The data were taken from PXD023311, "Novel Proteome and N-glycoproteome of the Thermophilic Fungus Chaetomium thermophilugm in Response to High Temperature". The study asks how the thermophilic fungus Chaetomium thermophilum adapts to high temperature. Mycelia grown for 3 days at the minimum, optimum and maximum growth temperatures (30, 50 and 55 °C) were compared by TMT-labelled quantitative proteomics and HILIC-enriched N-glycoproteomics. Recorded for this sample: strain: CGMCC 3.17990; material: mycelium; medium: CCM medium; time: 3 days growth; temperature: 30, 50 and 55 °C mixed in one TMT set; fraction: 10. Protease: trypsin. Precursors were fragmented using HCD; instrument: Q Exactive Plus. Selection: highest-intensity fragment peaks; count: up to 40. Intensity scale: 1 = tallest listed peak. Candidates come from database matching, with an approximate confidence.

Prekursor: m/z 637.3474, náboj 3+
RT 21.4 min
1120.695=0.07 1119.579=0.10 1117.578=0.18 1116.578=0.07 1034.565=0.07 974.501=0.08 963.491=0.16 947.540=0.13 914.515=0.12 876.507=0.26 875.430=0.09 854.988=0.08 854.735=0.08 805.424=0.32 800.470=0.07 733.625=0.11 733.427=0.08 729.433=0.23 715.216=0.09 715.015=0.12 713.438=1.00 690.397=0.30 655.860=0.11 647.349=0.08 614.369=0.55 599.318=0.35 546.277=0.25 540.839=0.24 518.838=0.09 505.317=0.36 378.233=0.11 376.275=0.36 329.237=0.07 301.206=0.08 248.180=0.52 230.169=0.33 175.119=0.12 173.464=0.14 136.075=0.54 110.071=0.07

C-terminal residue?
K (lysine).

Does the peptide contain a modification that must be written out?
Yes - a TMT 6/10/11-plex tag on the N-terminus and a TMT 6/10/11-plex tag on K14.

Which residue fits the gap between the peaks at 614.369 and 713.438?
Here the gap is 99.069, a match for valine (V) with its residue mass of 99.068.

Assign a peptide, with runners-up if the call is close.
[TMT6plex]-AIAEVYASADGQEK[TMT6plex] (99%)

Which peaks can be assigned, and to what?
{"imm(Y)": 136.075, "cleaved tag": 230.169, "b1": 301.206, "y1": 376.275, "y2": 505.317, "b4": 614.369, "y4": 690.397, "b5": 713.438, "y5": 805.424, "b6": 876.507, "b7": 947.540, "y7": 963.491, "b8": 1034.565}

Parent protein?
Catalase-peroxidase (katG, G0SFS6, Chaetomium thermophilum), residues 687 to 700.